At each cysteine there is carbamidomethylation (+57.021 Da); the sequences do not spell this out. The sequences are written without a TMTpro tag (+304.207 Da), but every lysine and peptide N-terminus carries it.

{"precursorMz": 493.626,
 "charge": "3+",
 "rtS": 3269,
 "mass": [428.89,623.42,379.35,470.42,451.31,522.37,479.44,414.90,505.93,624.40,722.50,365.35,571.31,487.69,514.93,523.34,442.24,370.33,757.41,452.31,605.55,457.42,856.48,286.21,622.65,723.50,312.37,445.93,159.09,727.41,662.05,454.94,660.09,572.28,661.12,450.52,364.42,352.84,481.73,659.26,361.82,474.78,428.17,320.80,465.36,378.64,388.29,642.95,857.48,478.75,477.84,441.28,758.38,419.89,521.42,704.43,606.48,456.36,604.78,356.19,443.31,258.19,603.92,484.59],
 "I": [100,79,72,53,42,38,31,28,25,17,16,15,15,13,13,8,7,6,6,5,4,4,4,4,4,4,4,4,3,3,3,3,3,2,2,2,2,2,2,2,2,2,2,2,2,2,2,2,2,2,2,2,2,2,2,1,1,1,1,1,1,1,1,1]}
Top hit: HEWVTAK (0.99)
Matched intensity: 83%
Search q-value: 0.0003
Fragment matches: [(159.09, "Imm-W"), (286.21, "b2²⁺"), (312.37, "y3²⁺"), (352.84, "y4-H2O²⁺"), (379.35, "b3²⁺"), (428.89, "b4²⁺"), (442.24, "b1"), (443.31, "b1 iso1"), (451.31, "y1"), (452.31, "y1 iso1"), (454.94, "y5²⁺"), (470.42, "b5-H2O²⁺"), (479.44, "b5²⁺"), (487.69, "parent-H2O³⁺"), (505.93, "b6-H2O²⁺"), (514.93, "b6²⁺"), (522.37, "y2"), (523.34, "y2 iso1"), (571.31, "b2"), (572.28, "b2 iso1"), (623.42, "y3"), (624.40, "y3 iso1"), (722.50, "y4"), (723.50, "y4 iso1"), (757.41, "b3"), (758.38, "b3 iso1"), (856.48, "b4"), (857.48, "b4 iso1")]

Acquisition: The sample was taken from Rattus norvegicus. Conditions of this sample: strain: Sprague Dawley; material: supraoptic nucleus (neuronal cell bodies); group: treatments mixed within TMT plex: control and 48 h water deprivation; fraction: 13. The protein sample was treated with trypsin for digestion. Measured on Orbitrap Fusion Lumos (CID). Fragment m/z values are accurate only to about 0.5.